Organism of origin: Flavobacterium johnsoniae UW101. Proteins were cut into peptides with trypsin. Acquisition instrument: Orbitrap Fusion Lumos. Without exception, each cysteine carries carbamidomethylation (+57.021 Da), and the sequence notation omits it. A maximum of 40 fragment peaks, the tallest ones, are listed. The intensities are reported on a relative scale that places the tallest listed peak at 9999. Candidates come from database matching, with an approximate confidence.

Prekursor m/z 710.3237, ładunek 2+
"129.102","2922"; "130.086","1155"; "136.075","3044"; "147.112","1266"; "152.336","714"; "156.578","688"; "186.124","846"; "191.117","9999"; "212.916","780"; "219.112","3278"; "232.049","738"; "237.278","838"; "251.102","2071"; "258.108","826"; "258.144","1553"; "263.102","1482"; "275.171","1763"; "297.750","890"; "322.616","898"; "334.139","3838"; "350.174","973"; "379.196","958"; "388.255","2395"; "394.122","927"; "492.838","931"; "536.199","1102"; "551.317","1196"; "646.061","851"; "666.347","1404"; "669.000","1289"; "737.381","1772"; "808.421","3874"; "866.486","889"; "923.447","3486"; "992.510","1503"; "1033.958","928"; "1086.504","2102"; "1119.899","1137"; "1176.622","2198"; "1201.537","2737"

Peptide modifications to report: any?
Nope.

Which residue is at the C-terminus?
Lysine, written K.

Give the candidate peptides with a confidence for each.
AFDYDAADYLQK
Posterior probability: 99%

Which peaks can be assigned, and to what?
y1 at 147.112, y2 at 275.171, y3 at 388.255, y4 at 551.317, y5 at 666.347, y6 at 737.381, y7 at 808.421, y8 at 923.447, y9 at 1086.504, y10 at 1201.537, b2 at 219.112, b3 at 334.139, y1-H2O at 129.102, y1-NH3 at 130.086, y2-NH3 at 258.144, a2 at 191.117, internal DAA at 258.108, internal FD at 263.102, internal DYD at 394.122, immonium Y at 136.075

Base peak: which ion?
m/z: 191.117 | Ion: a2 | Description: the first 2 residues (AF), charge 1+, minus CO

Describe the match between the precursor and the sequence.
Computed m/z 710.3250, giving -1.8 ppm error.

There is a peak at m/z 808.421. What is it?
That peak, m/z 808.421, is y7: the last 7 residues (AADYLQK), charge 1+.